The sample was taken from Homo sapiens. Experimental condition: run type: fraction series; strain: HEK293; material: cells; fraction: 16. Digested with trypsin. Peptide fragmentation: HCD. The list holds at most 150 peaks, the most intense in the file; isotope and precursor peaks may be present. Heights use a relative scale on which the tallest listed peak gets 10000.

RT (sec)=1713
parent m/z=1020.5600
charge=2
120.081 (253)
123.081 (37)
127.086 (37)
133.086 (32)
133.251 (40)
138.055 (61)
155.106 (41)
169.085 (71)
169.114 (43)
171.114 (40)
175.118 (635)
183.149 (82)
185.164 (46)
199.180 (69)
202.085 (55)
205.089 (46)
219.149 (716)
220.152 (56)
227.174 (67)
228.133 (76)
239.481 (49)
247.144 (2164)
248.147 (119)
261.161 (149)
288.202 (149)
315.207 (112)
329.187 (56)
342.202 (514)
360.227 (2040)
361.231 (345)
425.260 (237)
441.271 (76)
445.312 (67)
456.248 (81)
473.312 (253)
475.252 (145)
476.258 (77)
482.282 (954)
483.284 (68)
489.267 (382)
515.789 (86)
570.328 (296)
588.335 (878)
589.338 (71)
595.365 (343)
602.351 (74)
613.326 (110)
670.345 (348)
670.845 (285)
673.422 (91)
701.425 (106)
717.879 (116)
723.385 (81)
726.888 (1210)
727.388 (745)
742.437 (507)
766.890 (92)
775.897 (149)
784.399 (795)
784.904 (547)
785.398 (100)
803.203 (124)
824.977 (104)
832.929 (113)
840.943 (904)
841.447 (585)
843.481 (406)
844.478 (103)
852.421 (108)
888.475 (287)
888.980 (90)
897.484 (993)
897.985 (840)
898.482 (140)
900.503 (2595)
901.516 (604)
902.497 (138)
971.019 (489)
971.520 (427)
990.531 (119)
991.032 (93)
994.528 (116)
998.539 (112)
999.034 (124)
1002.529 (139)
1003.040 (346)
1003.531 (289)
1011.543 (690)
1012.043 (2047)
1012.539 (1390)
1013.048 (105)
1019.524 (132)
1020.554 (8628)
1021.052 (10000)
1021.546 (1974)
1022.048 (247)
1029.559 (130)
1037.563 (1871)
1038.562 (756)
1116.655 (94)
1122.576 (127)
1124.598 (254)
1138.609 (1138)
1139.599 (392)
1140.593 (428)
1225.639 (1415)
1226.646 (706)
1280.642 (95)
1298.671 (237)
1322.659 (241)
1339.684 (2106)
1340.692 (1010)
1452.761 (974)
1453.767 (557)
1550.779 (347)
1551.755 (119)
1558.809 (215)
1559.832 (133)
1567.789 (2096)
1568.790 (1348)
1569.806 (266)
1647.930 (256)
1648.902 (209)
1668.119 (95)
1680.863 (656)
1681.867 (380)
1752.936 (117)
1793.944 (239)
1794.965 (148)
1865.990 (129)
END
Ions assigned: 175.12 y(1), 288.20 y(2), 425.26 y(3), 482.28 y(4), 595.37 y(5), 742.44 y(6), 843.48 y(7), 900.50 y(8), 1037.56 y(9), 1138.61 y(10), 1225.64 y(11), 613.33 y(11)++, 1339.68 y(12), 670.35 y(12)++, 1452.76 y(13), 726.89 y(13)++, 1567.79 y(14), 784.40 y(14)++, 1680.86 y(15), 840.94 y(15)++, 1793.94 y(16), 897.48 y(16)++, 971.02 y(17)++, 247.14 b(2), 360.23 b(3), 473.31 b(4), 588.34 b(5), 701.43 b(6), 902.50 b(8), 1140.59 b(10), 1298.67 b(12), 1558.81 b(14), 1865.99 b(17), 1322.66 y(12)-NH3, 717.88 y(13)-H2O++, 1550.78 y(14)-NH3, 888.48 y(16)-H2O++, 570.33 b(5)-H2O, 219.15 a(2), 673.42 a(6), 1011.54 parent-H2O++, 1012.04 parent-NH3++, 1020.55 parent++, 171.11 internal LG, 199.18 internal LI-CO, 227.17 internal LI, 228.13 internal LN, 261.16 internal FL, 342.20 internal LID, 489.27 internal FLID, 120.08 imm(F), 220.15 a(2) M+1, 248.15 b(2) M+1, 361.23 b(3) M+1, 483.28 y(4) M+1, 589.34 b(5) M+1, 670.85 y(12)++ M+1, 727.39 y(13)++ M+1, 784.90 y(14)++ M+1, 785.40 y(14)++ M+2, 841.45 y(15)++ M+1, 844.48 y(7) M+1, 888.98 y(16)-H2O++ M+1, 897.99 y(16)++ M+1, 898.48 y(16)++ M+2, 971.52 y(17)++ M+1, 1012.54 parent-NH3++ M+1, 1013.05 parent-NH3++ M+2, 1021.05 parent++ M+1, 1021.55 parent++ M+2, 1022.05 parent++ M+3, 1038.56 y(9) M+1, 1226.65 y(11) M+1, 1340.69 y(12) M+1, 1453.77 y(13) M+1, 1568.79 y(14) M+1, 1569.81 y(14) M+2, 1681.87 y(15) M+1
Proposed peptide: VFLIDLNSTHGTFLGHIR
Confidence: firm
Also possible: none found
Formula: C94H146N26O25; Theoretical neutral mass: 2039.0952 Da; Precursor error: +5.0 ppm; Explained intensity: 91%; Backbone bonds with an ion: 17 of 17; Source protein: Nuclear inhibitor of protein phosphatase 1 (PPP1R8, Q12972); Species: Homo sapiens; Neutral mass: 2039.105 Da